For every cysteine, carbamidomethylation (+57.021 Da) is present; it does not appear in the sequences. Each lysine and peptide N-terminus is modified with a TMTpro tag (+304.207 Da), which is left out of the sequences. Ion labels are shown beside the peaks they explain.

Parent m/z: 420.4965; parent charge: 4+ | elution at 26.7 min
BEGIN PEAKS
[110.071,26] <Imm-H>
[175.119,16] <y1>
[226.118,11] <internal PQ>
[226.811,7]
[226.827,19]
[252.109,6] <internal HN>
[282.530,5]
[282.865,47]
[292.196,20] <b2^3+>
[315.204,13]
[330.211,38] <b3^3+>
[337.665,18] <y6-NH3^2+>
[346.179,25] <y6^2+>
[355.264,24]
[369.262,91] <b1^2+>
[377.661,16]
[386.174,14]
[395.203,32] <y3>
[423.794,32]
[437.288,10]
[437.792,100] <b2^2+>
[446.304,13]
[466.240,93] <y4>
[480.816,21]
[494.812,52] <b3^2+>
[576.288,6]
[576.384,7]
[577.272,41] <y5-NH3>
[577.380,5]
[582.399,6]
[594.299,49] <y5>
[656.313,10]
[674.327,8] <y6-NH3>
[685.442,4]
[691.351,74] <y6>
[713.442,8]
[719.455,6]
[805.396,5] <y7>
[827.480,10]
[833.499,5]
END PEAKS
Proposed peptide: KHNPQAGYR
ID confidence: 0.99
Chemical formula: C62[13C]14H121N19[15N]4O19
Theoretical neutral mass: 1677.9560 Da
Precursor mass error: +0.5 ppm
Share of listed intensity explained: 71%
Bonds covered: 7 of 8
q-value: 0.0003
Order not shown by the fragments: G7-Y8

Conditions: The digestion used trypsin. The measurements were made on Orbitrap Fusion Lumos.